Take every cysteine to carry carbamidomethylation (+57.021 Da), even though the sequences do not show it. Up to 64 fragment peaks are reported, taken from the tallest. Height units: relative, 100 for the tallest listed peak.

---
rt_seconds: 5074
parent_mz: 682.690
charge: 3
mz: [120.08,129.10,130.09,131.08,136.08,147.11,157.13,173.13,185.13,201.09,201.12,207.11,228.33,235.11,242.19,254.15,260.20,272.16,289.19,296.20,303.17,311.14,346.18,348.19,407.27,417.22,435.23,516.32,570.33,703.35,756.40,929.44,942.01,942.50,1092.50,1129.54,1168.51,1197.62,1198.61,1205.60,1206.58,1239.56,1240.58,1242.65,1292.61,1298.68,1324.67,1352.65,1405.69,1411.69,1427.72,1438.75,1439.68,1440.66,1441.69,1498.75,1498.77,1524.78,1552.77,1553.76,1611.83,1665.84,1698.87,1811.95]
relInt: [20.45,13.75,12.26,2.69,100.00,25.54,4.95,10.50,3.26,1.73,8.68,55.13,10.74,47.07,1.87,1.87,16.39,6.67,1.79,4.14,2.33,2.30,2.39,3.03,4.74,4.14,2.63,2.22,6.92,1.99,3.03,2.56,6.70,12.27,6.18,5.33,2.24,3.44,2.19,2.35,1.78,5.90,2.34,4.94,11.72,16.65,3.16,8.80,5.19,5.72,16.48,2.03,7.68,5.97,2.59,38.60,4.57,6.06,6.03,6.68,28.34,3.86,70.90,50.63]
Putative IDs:
#1 YALSLAETGLRDGEYFIK, confident
Modified residues: none
Formula: C94H144N22O29
Monoisotopic mass: 2045.0470 Da
Taxon: Kingella kingae
Measured neutral mass: 2045.048 Da
Order not shown by the fragments: G9-D12, G13-E14
Ion assignments:
120.08 imm F
129.10 y1-H2O
130.09 y1-NH3
136.08 imm Y
147.11 y1
157.13 int. AL-CO
173.13 int. LS-CO
185.13 int. AL
201.09 int. AE
201.12 int. LS
207.11 a2
235.11 b2
242.19 y2-H2O
254.15 int. ALS-H2O
260.20 y2
272.16 int. ALS
311.14 int. YF
348.19 b3
407.27 y3
417.22 b4-H2O
435.23 b4
570.33 y4
756.40 y6
942.01 y17^2+
1197.62 y10
1298.68 y11
1427.72 y12
1498.75 y13
1611.83 y14
1698.87 y15
1811.95 y16

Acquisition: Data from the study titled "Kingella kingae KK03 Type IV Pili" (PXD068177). The origin of the sample is Kingella kingae PYKK081. Proteomic identification of proteins in purified type IV pili from wild-type Kingella kingae strain KK03, used to find the minor pilins that make up the pilus. A single pilus preparation was analysed; the rest of the study used genetics, adherence, motility and transformation assays. Pili sheared from plate-grown bacteria, ultracentrifuged and ammonium sulfate precipitated; PreOmics iST in-solution LysC/trypsin digestion; nano UPLC on Orbitrap Exploris 480, data-dependent acquisition; MaxQuant search. Experimental condition: strain: KK03; genotype: wild type; material: purified type IV pili; medium: chocolate agar. Proteolysis was carried out with trypsin. Note that the instrument was Orbitrap Exploris 480.